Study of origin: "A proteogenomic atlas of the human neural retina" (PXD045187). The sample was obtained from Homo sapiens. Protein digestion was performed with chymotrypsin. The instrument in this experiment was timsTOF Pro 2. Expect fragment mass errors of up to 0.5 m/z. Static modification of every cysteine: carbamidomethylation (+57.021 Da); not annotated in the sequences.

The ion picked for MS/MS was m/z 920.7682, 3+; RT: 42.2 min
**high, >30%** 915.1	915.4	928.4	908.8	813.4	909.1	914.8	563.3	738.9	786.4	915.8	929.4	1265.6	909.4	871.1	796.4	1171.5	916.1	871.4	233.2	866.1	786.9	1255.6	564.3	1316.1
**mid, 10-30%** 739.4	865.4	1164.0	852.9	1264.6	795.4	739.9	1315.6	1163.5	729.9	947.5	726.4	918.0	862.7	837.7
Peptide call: AKTAFDEAIAELDTLNEDSYKDSTL
Confidence: 0.90
Elemental formula: C119H186N28O47; Calculated monoisotopic mass: 2759.3025 Da; Error: -7.1 ppm; Share of listed intensity explained: 46%; Backbone bonds with an ion: 10 of 24; From protein: 14-3-3 protein theta (YWHAQ, P27348); Protein positions: 192-216; Precursor neutral mass: 2759.283 Da; Residues the ladder does not order: A1-I9, A10-T14, N16-E17, D22-S23
Peak labels:
m/z 915.1: p-H2O^3
m/z 928.4: y8
m/z 813.4: y7
m/z 563.3: y5
m/z 738.9: b14^2
m/z 786.4: b15-H2O^2
m/z 796.4: y7-NH3
m/z 1171.5: y10
m/z 233.2: y2
m/z 1255.6: b23-H2O^2
m/z 1164.0: b21^2
m/z 1264.6: b23^2
m/z 795.4: b15^2 or y7-H2O
m/z 1315.6: b24^2
m/z 729.9: b14-H2O^2
m/z 947.5: b9
m/z 726.4: y6
m/z 837.7: b23-H2O^3 or b23-NH3^3